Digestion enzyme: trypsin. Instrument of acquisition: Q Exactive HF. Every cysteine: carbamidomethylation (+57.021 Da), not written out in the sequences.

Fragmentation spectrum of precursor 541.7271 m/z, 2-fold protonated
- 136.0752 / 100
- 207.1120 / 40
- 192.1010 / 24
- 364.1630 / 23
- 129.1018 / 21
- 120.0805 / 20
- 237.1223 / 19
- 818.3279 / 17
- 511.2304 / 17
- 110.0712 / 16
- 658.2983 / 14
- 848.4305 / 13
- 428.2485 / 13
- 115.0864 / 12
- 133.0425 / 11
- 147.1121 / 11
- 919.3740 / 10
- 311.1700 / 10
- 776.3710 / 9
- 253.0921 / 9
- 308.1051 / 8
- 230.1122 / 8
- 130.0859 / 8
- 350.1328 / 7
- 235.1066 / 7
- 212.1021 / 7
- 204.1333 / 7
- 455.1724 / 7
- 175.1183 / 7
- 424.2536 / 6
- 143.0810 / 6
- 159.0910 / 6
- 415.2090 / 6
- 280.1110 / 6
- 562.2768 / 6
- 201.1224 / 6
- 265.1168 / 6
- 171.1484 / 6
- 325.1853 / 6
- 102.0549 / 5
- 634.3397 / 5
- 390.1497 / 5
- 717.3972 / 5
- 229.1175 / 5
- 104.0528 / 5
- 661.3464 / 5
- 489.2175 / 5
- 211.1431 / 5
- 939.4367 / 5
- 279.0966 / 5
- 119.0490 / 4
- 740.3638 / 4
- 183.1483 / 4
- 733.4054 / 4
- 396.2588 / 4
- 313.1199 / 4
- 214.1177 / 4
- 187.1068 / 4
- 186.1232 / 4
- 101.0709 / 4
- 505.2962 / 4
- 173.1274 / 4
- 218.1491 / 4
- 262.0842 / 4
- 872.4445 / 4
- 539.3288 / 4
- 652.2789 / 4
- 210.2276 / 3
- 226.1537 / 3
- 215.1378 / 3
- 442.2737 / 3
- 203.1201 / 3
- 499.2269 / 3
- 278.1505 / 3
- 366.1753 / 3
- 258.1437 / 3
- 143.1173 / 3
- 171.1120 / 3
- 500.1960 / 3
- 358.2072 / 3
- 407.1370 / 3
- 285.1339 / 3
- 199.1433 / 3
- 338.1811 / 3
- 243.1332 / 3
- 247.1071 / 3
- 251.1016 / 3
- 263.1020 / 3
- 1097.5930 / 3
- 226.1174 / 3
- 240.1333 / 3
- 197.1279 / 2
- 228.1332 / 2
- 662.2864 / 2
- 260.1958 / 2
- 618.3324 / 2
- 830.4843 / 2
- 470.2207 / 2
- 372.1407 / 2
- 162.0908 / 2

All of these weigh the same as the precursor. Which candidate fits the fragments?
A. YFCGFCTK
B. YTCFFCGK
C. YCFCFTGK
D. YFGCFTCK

B, which is YTCFFCGK. Matched b and y ions per candidate: 2 for A, 8 for B, 3 for C and 2 for D.

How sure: 99%
Peak annotations:
136.0752 imm. Y
364.1630 y3
129.1018 y1-H2O
120.0805 imm. F
237.1223 a2
818.3279 y6
511.2304 y4
658.2983 y5
133.0425 imm. C(cam)
147.1121 y1
919.3740 y7
130.0859 y1-NH3
204.1333 y2
455.1724 internal CFF
265.1168 b2
187.1068 y2-NH3
186.1232 y2-H2O
407.1370 b3-H2O
247.1071 b2-H2O